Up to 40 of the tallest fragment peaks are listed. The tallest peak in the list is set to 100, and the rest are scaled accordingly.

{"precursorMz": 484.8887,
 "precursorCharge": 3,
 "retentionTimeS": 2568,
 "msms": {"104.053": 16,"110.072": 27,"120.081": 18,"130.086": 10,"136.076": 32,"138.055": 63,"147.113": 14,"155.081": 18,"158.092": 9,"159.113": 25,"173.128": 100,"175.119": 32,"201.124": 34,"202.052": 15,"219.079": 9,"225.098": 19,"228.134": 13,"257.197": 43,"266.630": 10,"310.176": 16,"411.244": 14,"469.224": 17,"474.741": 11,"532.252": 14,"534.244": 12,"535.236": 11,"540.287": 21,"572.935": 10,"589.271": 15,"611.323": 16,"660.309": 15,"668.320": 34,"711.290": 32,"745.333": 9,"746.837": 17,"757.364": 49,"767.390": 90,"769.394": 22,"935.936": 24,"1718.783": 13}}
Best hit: SHLEEDMAEVHR
Conf.: very high
Modified residues: none | Formula: C59H93N19O22S | Error: -1.4 ppm | Explained intensity: 19% | Backbone bonds with an ion: 6 of 11 | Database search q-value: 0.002 | Taxon: Drosophila melanogaster | Observed mass: 1451.644 Da
Fragment annotation:
imm(M)	104.05
imm(H)	110.07
y1-NH3+	158.09
y1+	175.12
b2+	225.10
y3+	411.24
y4+	540.29
y5+	611.32
b6+	711.29
Probable co-eluting peptide: AM[Oxidation]VQGSHYC[Carbamidomethyl]KPAGPMER [z=4] - b2+ 219.08, y4+ 532.25, y5+ 589.27, y6+ 660.31, y7+ 757.36

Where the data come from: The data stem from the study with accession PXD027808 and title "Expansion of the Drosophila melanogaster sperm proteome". Organism(s): Drosophila melanogaster. The sample: strain: w1118; material: sperm from seminal vesicles; time: 7 days old; medium: cornmeal medium. For digestion, trypsin was used. The experiment used Q Exactive as its mass spectrometer.